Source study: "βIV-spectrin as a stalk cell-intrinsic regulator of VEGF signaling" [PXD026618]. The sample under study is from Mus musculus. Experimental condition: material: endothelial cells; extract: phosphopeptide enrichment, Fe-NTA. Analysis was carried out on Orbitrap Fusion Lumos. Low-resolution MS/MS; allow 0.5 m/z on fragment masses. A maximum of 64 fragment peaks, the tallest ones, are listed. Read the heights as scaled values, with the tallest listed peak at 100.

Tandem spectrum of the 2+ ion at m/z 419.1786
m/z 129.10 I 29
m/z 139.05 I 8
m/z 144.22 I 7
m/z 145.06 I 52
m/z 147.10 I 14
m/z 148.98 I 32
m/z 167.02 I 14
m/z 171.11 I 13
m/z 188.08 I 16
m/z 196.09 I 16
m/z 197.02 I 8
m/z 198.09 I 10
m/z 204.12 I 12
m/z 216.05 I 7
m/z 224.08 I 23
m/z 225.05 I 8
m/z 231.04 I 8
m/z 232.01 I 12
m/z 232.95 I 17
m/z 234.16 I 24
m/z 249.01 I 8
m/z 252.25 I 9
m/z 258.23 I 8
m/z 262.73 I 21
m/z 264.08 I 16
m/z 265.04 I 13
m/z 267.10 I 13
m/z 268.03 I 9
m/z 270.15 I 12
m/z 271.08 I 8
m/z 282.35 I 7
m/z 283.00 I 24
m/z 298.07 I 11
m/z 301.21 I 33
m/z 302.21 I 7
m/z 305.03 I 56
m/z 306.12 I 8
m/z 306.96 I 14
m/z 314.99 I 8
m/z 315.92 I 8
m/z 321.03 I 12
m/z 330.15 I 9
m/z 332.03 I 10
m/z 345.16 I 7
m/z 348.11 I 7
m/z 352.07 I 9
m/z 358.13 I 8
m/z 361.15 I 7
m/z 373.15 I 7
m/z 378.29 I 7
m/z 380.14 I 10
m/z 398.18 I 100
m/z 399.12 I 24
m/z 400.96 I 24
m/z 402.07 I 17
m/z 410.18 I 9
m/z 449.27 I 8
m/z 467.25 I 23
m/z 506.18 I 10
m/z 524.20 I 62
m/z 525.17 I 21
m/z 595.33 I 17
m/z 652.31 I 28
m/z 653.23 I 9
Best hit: SGAGS(ph)PPGK
Certainty: 0.99
Chemical formula: C31H53N10O15P | Error: -0.4 ppm | Explained intensity: 44% | Bonds covered: 6 of 8 | Source protein: Serine/arginine repetitive matrix protein 2 (Srrm2, Q8BTI8) | Residues: 1175-1183 | Species: Mus musculus | Stretches of unproven order: S1-G2, G4-S5
Fragment annotation:
129.10	y(1)-H2O
145.06	b(2)
147.10	y(1)
188.08	a(3)
198.09	b(3)-H2O
204.12	y(2)
216.05	b(3)
301.21	y(3)
398.18	y(4)
399.12	y(4) M+1
410.18	parent-H2O 2+
467.25	y(5)-H3PO4
524.20	y(6)-H3PO4
525.17	y(6)-H3PO4 M+1
595.33	y(7)-H3PO4
652.31	y(8)-H3PO4
653.23	y(8)-H3PO4 M+1